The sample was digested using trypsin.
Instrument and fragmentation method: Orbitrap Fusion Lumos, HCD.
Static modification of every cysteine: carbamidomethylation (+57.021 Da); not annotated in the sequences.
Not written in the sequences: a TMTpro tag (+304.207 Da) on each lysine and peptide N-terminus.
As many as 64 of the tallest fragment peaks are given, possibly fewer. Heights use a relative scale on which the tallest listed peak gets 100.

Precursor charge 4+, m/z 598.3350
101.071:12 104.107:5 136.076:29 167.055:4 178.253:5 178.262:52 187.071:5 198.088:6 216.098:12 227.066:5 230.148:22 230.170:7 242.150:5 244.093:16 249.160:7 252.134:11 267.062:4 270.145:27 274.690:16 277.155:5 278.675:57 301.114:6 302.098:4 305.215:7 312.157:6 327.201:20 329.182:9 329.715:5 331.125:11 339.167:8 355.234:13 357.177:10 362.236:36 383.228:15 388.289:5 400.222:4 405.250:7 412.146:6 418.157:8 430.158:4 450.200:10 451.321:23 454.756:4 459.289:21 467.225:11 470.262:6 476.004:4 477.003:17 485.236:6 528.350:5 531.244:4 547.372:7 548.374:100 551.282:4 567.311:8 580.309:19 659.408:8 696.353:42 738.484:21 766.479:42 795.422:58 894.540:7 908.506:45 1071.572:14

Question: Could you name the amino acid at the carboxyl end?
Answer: K = lysine.

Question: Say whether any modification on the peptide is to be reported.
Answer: No.

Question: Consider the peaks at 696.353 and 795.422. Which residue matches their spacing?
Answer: The gap comes to 99.069. The residue that fits is valine (V), residue mass 99.068.

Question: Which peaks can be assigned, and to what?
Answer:
451.321 y1
548.374 y2
274.690 y2^2
567.311 b2
696.353 b3
795.422 b4
908.506 b5
1071.572 b6
659.408 y3-NH3
331.125 internal-SQD
357.177 internal-QDL
418.157 internal-SSQD
485.236 internal-QDLQ
101.071 immonium Q
136.076 immonium Y
305.215 tag ion

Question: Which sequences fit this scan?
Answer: FDEVLYLSSQDLQPK, 0.99